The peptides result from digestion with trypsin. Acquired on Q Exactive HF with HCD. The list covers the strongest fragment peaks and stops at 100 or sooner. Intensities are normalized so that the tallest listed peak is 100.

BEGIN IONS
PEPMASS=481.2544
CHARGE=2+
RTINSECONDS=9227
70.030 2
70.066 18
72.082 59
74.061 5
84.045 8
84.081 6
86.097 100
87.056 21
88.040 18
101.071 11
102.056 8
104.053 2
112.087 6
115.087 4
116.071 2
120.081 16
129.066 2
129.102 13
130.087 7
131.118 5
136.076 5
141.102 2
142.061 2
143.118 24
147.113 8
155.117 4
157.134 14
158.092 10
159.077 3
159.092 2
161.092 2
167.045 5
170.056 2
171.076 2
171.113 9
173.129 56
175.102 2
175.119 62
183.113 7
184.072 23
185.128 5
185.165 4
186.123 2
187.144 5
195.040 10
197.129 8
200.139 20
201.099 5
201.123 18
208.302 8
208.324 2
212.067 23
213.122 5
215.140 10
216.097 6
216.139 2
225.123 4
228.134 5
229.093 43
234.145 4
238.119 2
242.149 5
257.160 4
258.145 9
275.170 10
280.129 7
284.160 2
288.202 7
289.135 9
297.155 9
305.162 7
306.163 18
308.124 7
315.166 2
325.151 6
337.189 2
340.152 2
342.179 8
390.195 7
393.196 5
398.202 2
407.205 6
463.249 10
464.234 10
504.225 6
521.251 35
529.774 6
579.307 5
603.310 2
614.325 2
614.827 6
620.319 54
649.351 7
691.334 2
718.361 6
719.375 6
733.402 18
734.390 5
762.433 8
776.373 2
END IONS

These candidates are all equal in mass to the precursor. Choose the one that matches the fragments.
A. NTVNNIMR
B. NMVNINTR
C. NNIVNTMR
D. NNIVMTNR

NNIVNTMR, candidate C. How many b and y ions match? 4 for A, 1 for B, 8 for C and 6 for D.

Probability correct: 99%
Fragment ions:
- V immonium, 72.082
- T immonium, 74.061
- L/I immonium, 86.097
- a1, 87.056
- M immonium, 104.053
- R-NH3 immonium, 112.087
- y1-NH3, 158.092
- y1, 175.119
- internal NI-CO, 200.139
- a2, 201.099
- b2-NH3, 212.067
- internal NT, 216.097
- internal NI, 228.134
- b2, 229.093
- y2-NH3, 289.135
- internal VNT-H2O, 297.155
- y2, 306.163
- internal VNT, 315.166
- b3-NH3, 325.151
- b3, 342.179
- y3, 407.205
- y4-NH3, 504.225
- y4, 521.251
- y5, 620.319
- y6, 733.402